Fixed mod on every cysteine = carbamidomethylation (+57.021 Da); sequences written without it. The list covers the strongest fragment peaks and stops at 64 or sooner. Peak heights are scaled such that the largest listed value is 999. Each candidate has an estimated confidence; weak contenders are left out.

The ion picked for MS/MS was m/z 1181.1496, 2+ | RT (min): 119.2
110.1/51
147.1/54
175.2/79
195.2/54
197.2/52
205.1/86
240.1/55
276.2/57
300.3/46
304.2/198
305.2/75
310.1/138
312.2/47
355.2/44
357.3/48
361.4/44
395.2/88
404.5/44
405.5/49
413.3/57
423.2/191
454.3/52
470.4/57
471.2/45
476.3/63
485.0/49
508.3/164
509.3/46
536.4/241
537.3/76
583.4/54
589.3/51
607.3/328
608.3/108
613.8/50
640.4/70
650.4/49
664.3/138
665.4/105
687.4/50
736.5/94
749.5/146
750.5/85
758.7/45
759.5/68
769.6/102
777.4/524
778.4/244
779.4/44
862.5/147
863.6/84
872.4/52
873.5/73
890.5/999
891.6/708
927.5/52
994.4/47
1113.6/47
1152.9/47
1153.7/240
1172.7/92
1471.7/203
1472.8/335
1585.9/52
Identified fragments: [(175.2, "y1"), (276.2, "y2"), (476.3, "y4"), (1471.7, "y13"), (736.5, "y13++"), (195.2, "b2"), (310.1, "b3"), (423.2, "b4"), (536.4, "b5"), (607.3, "b6"), (664.3, "b7"), (777.4, "b8"), (890.5, "b9"), (759.5, "b8-H2O"), (872.4, "b9-H2O"), (873.5, "b9-NH3"), (395.2, "a4"), (508.3, "a5"), (749.5, "a8"), (862.5, "a9"), (537.3, "b5 M+1"), (608.3, "b6 M+1"), (778.4, "b8 M+1"), (891.6, "b9 M+1")]
Plausible peptides:
1. HGDLLAGLLPPVQNFEALLSTR (near certain)
Mods: none
Bonds covered: 11 of 21
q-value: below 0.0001
Measured neutral mass: 2360.285 Da
Stretches of unproven order: H1-G2, P10-L18, L19-S20

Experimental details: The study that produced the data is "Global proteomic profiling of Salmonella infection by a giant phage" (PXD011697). Conditions of this sample: organism: Salmonella enterica serovar Typhimurium; material: cells; medium: M9CA medium with glucose. Cleaved with trypsin. Acquired on Orbitrap Fusion Lumos. Low-resolution MS/MS; allow 0.5 m/z on fragment masses.